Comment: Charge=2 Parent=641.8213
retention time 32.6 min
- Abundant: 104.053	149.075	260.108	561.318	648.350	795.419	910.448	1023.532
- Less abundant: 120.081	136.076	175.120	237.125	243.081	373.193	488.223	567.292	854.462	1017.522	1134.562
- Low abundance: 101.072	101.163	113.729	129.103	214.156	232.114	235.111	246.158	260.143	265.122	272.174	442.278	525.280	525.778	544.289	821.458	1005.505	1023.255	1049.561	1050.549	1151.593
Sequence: MQLDFSPAFAR
Certainty: 99%
Lower-ranked matches: none
PTMs: none
Calculated monoisotopic mass: 1281.6176 Da
Precursor mass error: +8.1 ppm
Matched intensity: 77%
Bonds covered: 8 of 10
Protein: YkgJ family cysteine cluster protein (C3Y92_02885, A0A4P6HK66)
Position in protein: 1-11
Neutral mass: 1281.628 Da
Stretches of unproven order: P7-F9
Ion assignments:
101.072,immonium Q
104.053,immonium M
120.081,immonium F
175.120,y1
232.114,a2
235.111,internal FS
243.081,b2-NH3
246.158,y2
260.108,b2
373.193,b3
488.223,b4
544.289,y5-NH3
561.318,y5
567.292,y10-H2O 2+
648.350,y6
795.419,y7
910.448,y8
1023.532,y9
1134.562,y10-NH3
1151.593,y10

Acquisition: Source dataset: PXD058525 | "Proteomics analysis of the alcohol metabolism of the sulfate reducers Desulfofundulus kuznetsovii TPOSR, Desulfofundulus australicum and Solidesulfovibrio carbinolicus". Proteins were proteolysed with trypsin. Mass spectrometer: Orbitrap Exploris 480. Fragmentation method: HCD.